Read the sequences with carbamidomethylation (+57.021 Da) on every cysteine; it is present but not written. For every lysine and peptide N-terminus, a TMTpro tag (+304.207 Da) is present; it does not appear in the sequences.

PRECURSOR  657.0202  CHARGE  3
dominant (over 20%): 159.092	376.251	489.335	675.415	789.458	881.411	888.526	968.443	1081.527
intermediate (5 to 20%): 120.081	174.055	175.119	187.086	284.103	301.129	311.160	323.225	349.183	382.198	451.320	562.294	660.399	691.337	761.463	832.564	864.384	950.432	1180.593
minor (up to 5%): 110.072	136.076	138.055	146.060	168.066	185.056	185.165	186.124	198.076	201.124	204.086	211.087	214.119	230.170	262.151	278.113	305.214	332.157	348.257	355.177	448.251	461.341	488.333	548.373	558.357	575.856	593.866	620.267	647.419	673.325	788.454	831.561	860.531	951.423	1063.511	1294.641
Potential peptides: {"AIWNVISW[Trp->Kynurenin]ENVSSR": "fairly high, 90%"}
Precursor error: -0.1 ppm | Explained intensity: 83% | Backbone bonds with an ion: 13 of 13 | Observed mass: 1968.039 Da | Order taken from the database: none
Peaks accounted for: 159.092: imm(W); 175.119: y1; 186.124: int(NV-CO); 201.124: int(IS); 214.119: int(NV); 262.151: y2; 278.113: int(SW[Trp->Kynurenin]); 301.129: int(WN); 305.214: intact tag; 332.157: y3-NH3; 348.257: a1; 349.183: y3; 376.251: b1; 448.251: y4; 461.341: a2; 489.335: b2; 562.294: y5; 647.419: a3; 673.325: y6-H2O; 675.415: b3; 691.337: y6; 761.463: a4; 789.458: b4; 860.531: a5; 864.384: y7-NH3; 881.411: y7; 888.526: b5; 950.432: y8-H2O; 951.423: y8-NH3; 968.443: y8; 1063.511: y9-H2O; 1081.527: y9; 1180.593: y10; 1294.641: y11

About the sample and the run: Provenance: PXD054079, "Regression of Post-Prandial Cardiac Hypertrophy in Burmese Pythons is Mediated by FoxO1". The sample was taken from Python bivittatus. Peptides were generated by digestion with trypsin. The data come from Q Exactive HF-X. The software merged each recognised isotope cluster into one peak at charge 1.